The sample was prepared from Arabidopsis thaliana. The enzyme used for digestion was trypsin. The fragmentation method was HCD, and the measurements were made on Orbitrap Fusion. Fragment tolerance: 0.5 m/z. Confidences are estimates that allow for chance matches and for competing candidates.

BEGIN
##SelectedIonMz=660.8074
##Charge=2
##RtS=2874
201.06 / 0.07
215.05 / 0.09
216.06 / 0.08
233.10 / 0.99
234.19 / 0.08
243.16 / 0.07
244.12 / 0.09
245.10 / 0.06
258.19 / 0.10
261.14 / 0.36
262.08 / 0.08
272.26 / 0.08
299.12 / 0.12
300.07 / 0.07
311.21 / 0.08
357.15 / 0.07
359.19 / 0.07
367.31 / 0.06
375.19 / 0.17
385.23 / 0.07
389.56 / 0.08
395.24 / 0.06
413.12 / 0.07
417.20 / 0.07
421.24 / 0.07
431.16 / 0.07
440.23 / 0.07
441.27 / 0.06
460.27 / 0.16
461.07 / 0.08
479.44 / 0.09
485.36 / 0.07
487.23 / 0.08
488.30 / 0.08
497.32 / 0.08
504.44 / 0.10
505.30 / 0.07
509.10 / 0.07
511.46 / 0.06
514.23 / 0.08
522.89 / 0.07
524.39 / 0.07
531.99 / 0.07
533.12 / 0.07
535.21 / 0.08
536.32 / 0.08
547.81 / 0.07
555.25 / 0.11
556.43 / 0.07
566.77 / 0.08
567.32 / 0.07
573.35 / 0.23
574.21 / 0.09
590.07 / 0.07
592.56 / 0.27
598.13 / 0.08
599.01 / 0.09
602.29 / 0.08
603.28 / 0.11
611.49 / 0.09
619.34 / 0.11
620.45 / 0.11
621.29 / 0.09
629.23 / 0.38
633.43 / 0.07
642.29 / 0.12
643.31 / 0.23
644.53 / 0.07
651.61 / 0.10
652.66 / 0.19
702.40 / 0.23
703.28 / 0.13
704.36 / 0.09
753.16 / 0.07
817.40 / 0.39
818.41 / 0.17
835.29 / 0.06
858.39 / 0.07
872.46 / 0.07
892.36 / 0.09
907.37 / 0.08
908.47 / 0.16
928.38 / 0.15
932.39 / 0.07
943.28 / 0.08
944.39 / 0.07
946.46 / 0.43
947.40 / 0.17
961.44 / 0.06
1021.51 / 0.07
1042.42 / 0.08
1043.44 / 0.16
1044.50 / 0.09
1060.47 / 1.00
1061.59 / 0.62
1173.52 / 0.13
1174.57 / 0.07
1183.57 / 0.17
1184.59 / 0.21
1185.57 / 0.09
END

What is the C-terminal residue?
Valine [V].

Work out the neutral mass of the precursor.
The expression (m/z − 1.00728) × 2 evaluates to 1319.600 Da.

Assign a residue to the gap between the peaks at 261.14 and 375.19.
A residue mass of 114.04, that of asparagine (N), matches the observed gap of 114.05.

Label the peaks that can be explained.
460.27 → y4
573.35 → y5
702.40 → y6
817.40 → y7
946.46 → y8
1060.47 → y9
1173.52 → y10
261.14 → b2
375.19 → b3
619.34 → b5
566.77 → b9^2
1043.44 → y9-NH3
243.16 → b2-H2O
357.15 → b3-H2O
487.23 → b4-NH3
233.10 → a2
602.29 → b5-NH3 or b10^2
574.21 → y5 isotope
703.28 → y6 isotope
818.41 → y7 isotope
947.40 → y8 isotope
1044.50 → y9-NH3 isotope
1061.59 → y9 isotope
1174.57 → y10 isotope

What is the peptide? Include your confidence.
M[Oxidation]LNEDELRDAV - confident, 99%

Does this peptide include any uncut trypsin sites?
Cleavage was missed after R8, for a total of 1.

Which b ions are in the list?
b2, b3, b5 and b9.